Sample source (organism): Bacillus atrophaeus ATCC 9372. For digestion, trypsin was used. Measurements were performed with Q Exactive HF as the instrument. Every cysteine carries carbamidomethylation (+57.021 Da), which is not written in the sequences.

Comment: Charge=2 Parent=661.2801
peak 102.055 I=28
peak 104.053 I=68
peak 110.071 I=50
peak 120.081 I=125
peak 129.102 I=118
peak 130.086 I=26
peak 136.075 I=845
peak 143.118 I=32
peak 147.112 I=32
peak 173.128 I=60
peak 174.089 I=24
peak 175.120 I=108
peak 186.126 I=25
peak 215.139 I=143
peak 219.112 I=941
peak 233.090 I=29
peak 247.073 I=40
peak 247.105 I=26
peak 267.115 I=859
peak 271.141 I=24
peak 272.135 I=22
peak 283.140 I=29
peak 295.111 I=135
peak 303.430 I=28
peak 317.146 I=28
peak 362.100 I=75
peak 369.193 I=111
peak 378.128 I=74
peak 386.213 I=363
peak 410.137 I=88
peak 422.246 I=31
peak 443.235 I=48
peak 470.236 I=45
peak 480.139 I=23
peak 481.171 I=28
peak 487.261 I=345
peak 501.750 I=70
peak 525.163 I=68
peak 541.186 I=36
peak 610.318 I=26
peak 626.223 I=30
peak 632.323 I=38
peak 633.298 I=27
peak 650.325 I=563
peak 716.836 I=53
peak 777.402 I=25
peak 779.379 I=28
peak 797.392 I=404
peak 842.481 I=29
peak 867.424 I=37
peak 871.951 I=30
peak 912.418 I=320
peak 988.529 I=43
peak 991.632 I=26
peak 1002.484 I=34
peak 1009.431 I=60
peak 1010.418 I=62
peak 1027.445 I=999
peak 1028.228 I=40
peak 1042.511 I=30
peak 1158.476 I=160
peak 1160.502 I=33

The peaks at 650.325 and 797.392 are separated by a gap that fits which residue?
The spacing comes out at 147.067. That corresponds to phenylalanine (F), residue mass 147.068.

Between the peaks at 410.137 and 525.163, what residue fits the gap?
It works out to 115.026, which fits aspartate (D) (residue mass 115.027).

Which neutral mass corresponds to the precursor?
1320.546 Da, where the mass equals 2 times (m/z − 1.00728).

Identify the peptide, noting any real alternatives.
{"YMDDFYTPNR": "99%"}

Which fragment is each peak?
y1 = 175.120 | y3 = 386.213 | y4 = 487.261 | y5 = 650.325 | y6 = 797.392 | y7 = 912.418 | y8 = 1027.445 | y9 = 1158.476 | b2 = 295.111 | b3 = 410.137 | b4 = 525.163 | y2-NH3 = 272.135 | y4-NH3 = 470.236 | y5-NH3 = 633.298 | y6-H2O = 779.379 | y8-H2O = 1009.431 | y8-NH3 = 1010.418 | a2 = 267.115 | int(MD) = 247.073 | int(MDD) = 362.100 | int(DDF) = 378.128 | M immonium = 104.053 | F immonium = 120.081 | Y immonium = 136.075